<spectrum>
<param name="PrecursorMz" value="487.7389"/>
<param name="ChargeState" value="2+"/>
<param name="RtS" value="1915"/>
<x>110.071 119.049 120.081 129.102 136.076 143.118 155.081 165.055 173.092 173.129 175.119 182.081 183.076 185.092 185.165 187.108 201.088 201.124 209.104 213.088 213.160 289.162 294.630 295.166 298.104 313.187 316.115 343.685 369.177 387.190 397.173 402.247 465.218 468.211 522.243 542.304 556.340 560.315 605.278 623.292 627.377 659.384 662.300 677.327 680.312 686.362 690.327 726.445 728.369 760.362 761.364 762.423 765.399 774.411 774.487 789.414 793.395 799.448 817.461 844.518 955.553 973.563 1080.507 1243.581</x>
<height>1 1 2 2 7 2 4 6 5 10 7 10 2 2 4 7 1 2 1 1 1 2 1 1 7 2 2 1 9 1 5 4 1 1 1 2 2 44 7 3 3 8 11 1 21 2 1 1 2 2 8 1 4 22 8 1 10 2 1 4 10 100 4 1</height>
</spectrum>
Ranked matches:
1. HAAGQGTGLY (near certain)
Modifications: none; Molecular formula: C42H63N13O14; Theoretical neutral mass: 973.4617 Da; Mass error: +1.5 ppm; Explained intensity: 20%; Bonds covered: 6 of 9; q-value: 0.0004; Observed mass: 973.463 Da
Peak assignments: Imm-H (110.071), Imm-Y (136.076), y1 (182.081), b2 (209.104), y2 (295.166), b5 (465.218), b6 (522.243), b7-H2O (605.278), b7 (623.292), b8-H2O (662.300), y7-H2O (677.327), b8 (680.312), a9 (765.399), b9 (793.395)

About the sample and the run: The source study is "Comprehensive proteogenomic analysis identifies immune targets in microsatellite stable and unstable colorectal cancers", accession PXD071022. The biological material was derived from Homo sapiens. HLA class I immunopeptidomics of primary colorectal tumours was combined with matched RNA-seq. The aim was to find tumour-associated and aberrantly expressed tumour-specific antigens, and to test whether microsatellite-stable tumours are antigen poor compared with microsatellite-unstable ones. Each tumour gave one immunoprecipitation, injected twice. The sample: material: primary tumor tissue (colon); clinical group: colorectal adenocarcinoma; extract: HLA class I peptides (W6/32 immunoprecipitation). Which protease was used? None; the peptides were measured undigested. The mass spectrometer used for acquisition was Orbitrap Ascend.